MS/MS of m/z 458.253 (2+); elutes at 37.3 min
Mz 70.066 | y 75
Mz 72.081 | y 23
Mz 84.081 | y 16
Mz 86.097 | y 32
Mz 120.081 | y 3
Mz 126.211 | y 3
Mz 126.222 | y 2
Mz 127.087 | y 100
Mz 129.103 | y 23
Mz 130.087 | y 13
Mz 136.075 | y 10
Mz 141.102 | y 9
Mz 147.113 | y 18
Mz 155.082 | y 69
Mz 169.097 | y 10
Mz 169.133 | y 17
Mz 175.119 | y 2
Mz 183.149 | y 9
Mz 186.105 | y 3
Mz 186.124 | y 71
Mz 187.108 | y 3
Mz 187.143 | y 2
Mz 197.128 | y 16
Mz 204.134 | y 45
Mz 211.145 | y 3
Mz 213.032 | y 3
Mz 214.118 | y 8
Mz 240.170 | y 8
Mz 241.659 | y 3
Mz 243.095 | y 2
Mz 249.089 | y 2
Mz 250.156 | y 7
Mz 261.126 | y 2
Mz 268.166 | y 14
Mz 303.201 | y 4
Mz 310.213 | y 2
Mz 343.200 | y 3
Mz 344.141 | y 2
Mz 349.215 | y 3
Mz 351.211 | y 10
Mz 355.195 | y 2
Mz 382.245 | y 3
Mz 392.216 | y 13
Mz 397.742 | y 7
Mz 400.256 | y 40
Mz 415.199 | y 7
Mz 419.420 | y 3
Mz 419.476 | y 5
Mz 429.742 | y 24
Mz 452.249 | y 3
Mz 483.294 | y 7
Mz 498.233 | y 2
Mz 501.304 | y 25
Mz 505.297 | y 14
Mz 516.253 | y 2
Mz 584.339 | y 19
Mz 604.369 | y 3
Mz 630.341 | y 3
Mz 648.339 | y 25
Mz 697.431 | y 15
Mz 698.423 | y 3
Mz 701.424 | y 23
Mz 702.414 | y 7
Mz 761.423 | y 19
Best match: GPLM[Oxidation]TPVGK
P(correct): 99%
Calculated mass: 914.4895 Da
Share of listed intensity explained: 82%
Taxon: Drosophila melanogaster
Measured neutral mass: 914.491 Da
Residues the ladder does not order: none
Matched peaks: Imm-P (70.066), Imm-V (72.081), Imm-K-NH3 (84.081), Imm-L/I (86.097), a2+ (127.087), y1-H2O+ (129.103), y1-NH3+ (130.087), y1+ (147.113), b2+ (155.082), int PV-CO (169.133), int PL-CO (183.149), y2-H2O+ (186.124), y2-NH3+ (187.108), int PV (197.128), y2+ (204.134), int PL (211.145), a3+ (240.170), int M[Oxidation]T (249.089), b3-H2O+ (250.156), int LM[Oxidation] (261.126), b3+ (268.166), y3+ (303.201), int TPVG (355.195), y4-H2O+ (382.245), y8-CH4SO++ (397.742), y4+ (400.256), b4+ (415.199), y8++ (429.742), b5-CH4SO+ (452.249), y5-H2O+ (483.294), b5-H2O+ (498.233), y5+ (501.304), b5+ (516.253), y6-CH4SO+ (584.339), y6+ (648.339), y7+ (761.423)
Another precursor seems to contribute: NVPVITGSK (2+, m/z 457.77): b2+ (214.118), y4+ (392.216), y5+ (505.297), y6+ (604.369), y7+ (701.424)

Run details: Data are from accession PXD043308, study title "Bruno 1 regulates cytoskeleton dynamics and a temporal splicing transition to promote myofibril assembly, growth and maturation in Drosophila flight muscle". Species: Drosophila melanogaster. Experimental condition: material: flight muscle. Proteins were digested with trypsin. Fragmentation by HCD; spectra measured on Q Exactive HF.